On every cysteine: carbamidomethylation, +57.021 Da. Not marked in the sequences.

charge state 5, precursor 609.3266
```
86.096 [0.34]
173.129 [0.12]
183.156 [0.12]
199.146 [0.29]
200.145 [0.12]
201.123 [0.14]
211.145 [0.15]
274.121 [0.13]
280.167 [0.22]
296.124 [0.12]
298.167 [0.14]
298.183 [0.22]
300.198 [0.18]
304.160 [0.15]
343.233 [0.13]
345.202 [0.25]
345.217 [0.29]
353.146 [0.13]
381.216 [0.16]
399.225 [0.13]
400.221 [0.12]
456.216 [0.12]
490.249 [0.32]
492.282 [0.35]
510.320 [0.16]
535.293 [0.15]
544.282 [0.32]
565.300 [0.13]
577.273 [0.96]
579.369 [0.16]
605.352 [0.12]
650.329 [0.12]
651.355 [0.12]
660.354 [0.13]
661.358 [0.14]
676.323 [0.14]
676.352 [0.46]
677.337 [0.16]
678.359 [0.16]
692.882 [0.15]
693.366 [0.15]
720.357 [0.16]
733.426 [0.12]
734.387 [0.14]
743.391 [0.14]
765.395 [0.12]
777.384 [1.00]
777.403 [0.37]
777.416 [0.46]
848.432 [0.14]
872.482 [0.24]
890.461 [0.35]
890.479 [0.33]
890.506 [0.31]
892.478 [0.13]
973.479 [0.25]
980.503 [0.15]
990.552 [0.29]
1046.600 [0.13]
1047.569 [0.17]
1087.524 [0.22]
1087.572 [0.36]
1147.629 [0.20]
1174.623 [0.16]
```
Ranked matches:
1. VVTPLSPPTNLHLEANPDTGVLTVSWER (0.90)
Molecular formula: C136H216N36O43
Mass error: +4.7 ppm
Explained intensity: 38%
Bonds covered: 10 of 27
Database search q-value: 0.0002
Organism: Homo sapiens
Residues whose order the peaks leave open: P4-L5, S6-D18, T19-V21, E27-R28
Fragment ions: 777.38 [y6]; 577.27 [y4]; 676.35 [y5]; 492.28 [internal PLSPP]; 86.10 [L/I immonium]; 890.48 [y7]; 490.25 [y3]; 199.15 [b2]; 872.48 [y7-H2O]; 1147.63 [y10]; 300.20 [b3]; 510.32 [b5]; 304.16 [y2]; 660.35 [internal PPTNLH]; 399.23 [internal TPLS]; 565.30 [y10-H2O^2]

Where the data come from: Taxon: Homo sapiens. Human dermal fibroblast proteome digested, analysed without prefractionation on a two-meter-long monolithic silica C18 capillary column coupled to a TripleTOF 5600; searched with ProteinPilot, X!Tandem and Comet at 1% FDR. Digestion protease: trypsin. Data acquired on TripleTOF 5600.